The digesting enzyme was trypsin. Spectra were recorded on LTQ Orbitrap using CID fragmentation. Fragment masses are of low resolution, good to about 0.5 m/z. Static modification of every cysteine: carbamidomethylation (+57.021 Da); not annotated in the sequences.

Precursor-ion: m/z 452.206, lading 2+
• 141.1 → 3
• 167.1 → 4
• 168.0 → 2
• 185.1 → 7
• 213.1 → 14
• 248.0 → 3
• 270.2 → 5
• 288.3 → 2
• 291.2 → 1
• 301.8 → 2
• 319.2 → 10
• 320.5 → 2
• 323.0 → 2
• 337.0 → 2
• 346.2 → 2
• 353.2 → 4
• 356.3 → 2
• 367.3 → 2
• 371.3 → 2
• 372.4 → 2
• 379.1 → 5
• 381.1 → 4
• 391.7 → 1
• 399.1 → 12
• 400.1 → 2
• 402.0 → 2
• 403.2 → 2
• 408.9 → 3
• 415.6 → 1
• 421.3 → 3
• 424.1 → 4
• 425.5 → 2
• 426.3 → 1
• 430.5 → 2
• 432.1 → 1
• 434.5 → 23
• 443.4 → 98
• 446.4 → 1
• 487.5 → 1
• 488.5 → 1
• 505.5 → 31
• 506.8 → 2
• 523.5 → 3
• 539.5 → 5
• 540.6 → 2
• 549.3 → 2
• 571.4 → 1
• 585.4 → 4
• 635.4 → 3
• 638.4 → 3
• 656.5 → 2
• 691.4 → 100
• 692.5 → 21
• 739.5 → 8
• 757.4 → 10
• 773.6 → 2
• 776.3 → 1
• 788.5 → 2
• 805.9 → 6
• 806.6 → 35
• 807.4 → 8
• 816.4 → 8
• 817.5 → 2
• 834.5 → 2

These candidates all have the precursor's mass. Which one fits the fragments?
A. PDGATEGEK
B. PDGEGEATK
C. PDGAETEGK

Select B (PDGEGEATK). The counts of b and y ions that match are 8 for A, 13 for B and 9 for C.

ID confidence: near certain
Fragment ions: y(7) 691.4, precursor-H2O(2+) 443.4, y(8) 806.6, y(5) 505.5, y(7) iso1 692.5, b(2) 213.1, b(4) 399.1, y(3) 319.2, b(8) 757.4, y(8) iso1 807.4, b(8)-H2O 739.5, a(2) 185.1, b(3) 270.2, b(6) 585.4, b(4)-H2O 381.1, b(7)-H2O 638.4, y(8)-H2O 788.5, b(4) iso1 400.1